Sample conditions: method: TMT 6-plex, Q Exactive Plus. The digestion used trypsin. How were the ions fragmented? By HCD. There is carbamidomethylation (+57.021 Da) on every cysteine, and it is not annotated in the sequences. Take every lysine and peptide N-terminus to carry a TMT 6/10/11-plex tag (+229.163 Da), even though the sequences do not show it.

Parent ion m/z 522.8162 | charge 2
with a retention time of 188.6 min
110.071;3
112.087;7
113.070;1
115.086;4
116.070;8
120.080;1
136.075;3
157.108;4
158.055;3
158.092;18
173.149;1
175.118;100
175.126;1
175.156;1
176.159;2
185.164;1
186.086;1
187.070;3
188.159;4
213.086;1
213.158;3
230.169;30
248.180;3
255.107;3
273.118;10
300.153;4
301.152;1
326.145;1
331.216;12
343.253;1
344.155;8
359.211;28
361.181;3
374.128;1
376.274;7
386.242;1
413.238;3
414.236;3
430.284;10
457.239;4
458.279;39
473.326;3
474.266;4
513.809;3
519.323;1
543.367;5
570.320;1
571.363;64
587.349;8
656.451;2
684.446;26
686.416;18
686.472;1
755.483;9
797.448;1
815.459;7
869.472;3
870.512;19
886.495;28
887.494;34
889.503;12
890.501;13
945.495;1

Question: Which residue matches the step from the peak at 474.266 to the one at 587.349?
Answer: Spacing 113.083 -> leucine or isoleucine (L/I), residue mass 113.084.

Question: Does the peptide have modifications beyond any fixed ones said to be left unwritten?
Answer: No modifications to list.

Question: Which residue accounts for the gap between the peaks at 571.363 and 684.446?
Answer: Between the peaks lies a gap of 113.083, matching leucine or isoleucine (L/I), for which the residue mass is 113.084.

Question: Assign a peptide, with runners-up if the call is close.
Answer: EVIIADR (prob. 99%)

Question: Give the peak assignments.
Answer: 112.09 [imm R-NH3]; 157.11 [y1-H2O]; 158.09 [y1-NH3]; 175.12 [y1]; 185.16 [int VI-CO]; 187.07 [int AD]; 213.16 [int VI]; 230.17 [whole tag]; 273.12 [y2-NH3]; 300.15 [int IAD]; 331.22 [a1]; 344.16 [y3-NH3]; 359.21 [b1]; 361.18 [y3]; 413.24 [int IIAD]; 430.28 [a2]; 457.24 [y4-NH3]; 458.28 [b2]; 474.27 [y4]; 513.81 [precursor-H2O²⁺]; 543.37 [a3]; 570.32 [y5-NH3]; 571.36 [b3]; 587.35 [y5]; 656.45 [a4]; 684.45 [b4]; 686.42 [y6]; 755.48 [b5]; 870.51 [b6]